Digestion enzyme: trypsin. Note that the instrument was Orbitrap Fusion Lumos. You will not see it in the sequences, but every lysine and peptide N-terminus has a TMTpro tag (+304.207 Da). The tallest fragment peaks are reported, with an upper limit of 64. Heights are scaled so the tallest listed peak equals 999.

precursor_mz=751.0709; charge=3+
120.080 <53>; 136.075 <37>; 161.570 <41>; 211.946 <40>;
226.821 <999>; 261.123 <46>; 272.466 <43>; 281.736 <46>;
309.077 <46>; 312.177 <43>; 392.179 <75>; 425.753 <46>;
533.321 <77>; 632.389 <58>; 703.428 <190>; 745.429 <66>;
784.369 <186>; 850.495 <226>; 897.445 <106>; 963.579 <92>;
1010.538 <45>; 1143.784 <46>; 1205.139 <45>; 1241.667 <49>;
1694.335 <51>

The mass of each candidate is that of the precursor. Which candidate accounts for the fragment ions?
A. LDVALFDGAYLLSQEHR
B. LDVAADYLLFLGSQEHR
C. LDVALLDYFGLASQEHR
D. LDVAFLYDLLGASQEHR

LDVAFLYDLLGASQEHR, listed as D.

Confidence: 99%
Labelled peaks: b5 = 850.50, b4 = 703.43, y7 = 784.37, y8 = 897.45, b6 = 963.58, b2 = 533.32, int. LYD = 392.18, b3 = 632.39, imm(F) = 120.08, b8 = 1241.67, y9 = 1010.54, y2 = 312.18, imm(Y) = 136.08